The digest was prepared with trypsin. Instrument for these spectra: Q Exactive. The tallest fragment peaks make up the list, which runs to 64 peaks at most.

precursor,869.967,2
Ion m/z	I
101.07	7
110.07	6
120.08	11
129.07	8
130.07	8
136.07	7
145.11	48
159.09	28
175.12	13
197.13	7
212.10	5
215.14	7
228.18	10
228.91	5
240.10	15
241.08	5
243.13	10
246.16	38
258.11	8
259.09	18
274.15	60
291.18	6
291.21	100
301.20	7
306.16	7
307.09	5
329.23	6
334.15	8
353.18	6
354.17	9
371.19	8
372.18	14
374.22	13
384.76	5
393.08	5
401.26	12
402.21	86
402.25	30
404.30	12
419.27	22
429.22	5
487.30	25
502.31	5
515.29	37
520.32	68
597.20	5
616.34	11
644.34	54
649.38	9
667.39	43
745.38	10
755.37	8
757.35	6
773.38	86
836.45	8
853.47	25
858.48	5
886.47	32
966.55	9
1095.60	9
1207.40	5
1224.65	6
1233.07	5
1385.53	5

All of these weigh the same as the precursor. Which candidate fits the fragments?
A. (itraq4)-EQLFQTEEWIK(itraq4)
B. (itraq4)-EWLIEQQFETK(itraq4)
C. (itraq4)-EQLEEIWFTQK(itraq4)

Option: C; peptide: (itraq4)-EQLEEIWFTQK(itraq4).

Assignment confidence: 0.99
Ion assignments: {"y1": 291.21, "y2": 419.27, "y3": 520.32, "y4": 667.39, "y5": 853.47, "y6": 966.55, "y7": 1095.60, "y8": 1224.65, "b1": 274.15, "b2": 402.21, "b3": 515.29, "b4": 644.34, "b5": 773.38, "b6": 886.47, "y2-H2O": 401.26, "y2-NH3": 402.25, "y3-H2O": 502.31, "y4-H2O": 649.38, "y5-NH3": 836.45, "b5-H2O": 755.37, "a1": 246.16, "a2": 374.22, "a3": 487.30, "a4": 616.34, "a5": 745.38, "internal LE-CO": 215.14, "internal EE-H2O": 241.08, "internal LE": 243.13, "internal EE": 259.09, "internal WF-CO": 306.16, "internal WF": 334.15, "internal QLE-H2O": 353.18, "internal LEE-H2O": 354.17, "internal QLE": 371.19, "internal LEE": 372.18, "Imm-Q": 101.07, "Imm-F": 120.08, "Imm-W": 159.09, "intact tag": 145.11}